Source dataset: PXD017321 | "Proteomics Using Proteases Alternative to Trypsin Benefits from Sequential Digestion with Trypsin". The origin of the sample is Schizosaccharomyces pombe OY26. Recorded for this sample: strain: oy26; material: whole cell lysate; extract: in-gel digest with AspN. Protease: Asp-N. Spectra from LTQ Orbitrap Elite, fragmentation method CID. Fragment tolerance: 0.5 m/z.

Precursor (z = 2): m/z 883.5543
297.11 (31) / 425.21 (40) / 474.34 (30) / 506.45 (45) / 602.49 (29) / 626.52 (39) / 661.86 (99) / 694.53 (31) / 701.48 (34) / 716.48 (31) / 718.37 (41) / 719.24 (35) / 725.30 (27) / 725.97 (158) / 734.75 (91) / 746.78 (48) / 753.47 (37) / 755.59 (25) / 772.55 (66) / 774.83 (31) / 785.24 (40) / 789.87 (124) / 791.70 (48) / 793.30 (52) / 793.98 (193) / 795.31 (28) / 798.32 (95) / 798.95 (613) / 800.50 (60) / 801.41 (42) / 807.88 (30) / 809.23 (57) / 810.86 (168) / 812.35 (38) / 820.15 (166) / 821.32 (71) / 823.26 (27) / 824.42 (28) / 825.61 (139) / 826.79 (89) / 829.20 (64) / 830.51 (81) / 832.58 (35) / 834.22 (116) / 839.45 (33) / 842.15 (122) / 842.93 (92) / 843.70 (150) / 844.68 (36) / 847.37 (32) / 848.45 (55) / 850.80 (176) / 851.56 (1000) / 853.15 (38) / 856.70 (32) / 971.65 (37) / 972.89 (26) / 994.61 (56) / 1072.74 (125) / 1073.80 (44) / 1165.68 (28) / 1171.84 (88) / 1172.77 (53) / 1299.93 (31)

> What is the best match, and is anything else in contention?
VAPGAAKVTKAAVKAGAKK
Confidence: 99%
Other contenders: none

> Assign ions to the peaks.
a4	297.11
y5	474.34
y6	602.49
b8	694.53
y7	701.48
y8-NH3	755.59
y8	772.55
y17^2	798.95
b18^2	810.86
y18^2	834.22
y9	843.70
y9 isotope	844.68
y10	971.65
b11	994.61
y11	1072.74
y11 isotope	1073.80
y12	1171.84
y12 isotope	1172.77
y13	1299.93

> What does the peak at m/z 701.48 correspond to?
Peak m/z 701.48 -> y7: the last 7 residues (VKAGAKK), charge 1+.

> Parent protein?
Elongation factor 1-alpha-A (tef101, P0CT53), residues 442 to 460; number of other genes with the same peptide: 1.